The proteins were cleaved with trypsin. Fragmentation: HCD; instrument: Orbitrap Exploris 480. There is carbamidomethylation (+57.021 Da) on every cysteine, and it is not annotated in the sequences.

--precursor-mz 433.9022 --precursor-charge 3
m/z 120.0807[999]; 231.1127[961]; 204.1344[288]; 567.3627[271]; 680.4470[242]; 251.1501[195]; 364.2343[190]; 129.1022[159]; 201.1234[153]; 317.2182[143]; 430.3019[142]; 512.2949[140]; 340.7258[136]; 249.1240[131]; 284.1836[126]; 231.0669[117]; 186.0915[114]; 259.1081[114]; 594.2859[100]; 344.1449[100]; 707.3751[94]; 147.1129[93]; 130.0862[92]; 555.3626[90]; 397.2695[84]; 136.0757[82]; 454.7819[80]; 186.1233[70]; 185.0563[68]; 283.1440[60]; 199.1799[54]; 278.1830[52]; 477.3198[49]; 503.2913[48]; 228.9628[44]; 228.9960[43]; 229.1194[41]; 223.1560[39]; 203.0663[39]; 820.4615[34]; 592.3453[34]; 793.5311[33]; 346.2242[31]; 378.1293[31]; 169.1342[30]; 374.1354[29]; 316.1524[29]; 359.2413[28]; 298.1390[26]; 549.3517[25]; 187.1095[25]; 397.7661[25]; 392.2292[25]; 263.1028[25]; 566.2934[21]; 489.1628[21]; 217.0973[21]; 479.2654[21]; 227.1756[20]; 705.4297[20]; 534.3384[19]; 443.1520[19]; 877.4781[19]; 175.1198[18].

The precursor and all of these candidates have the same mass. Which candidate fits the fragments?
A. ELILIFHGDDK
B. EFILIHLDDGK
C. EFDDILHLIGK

Which one? C, EFDDILHLIGK.

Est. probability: 99%
Annotation: 120.0807 is F immonium; 129.1022 is y1-H2O; 130.0862 is y1-NH3; 147.1129 is y1; 186.1233 is y2-H2O; 187.1095 is y2-NH3; 199.1799 is internal-IL-CO; 201.1234 is internal-DI-CO; 204.1344 is y2; 223.1560 is internal-LH-CO; 227.1756 is internal-IL; 229.1194 is internal-DI; 249.1240 is a2; 251.1501 is internal-LH; 259.1081 is b2-H2O; 263.1028 is internal-FD; 284.1836 is y5++; 317.2182 is y3; 340.7258 is y6++; 344.1449 is internal-DDI; 364.2343 is internal-ILH; 374.1354 is b3-H2O; 378.1293 is internal-FDD; 397.2695 is y7++; 430.3019 is y4; 454.7819 is y8++; 477.3198 is internal-ILHL; 489.1628 is b4-H2O; 503.2913 is y9-H2O++; 512.2949 is y9++; 567.3627 is y5; 680.4470 is y6; 793.5311 is y7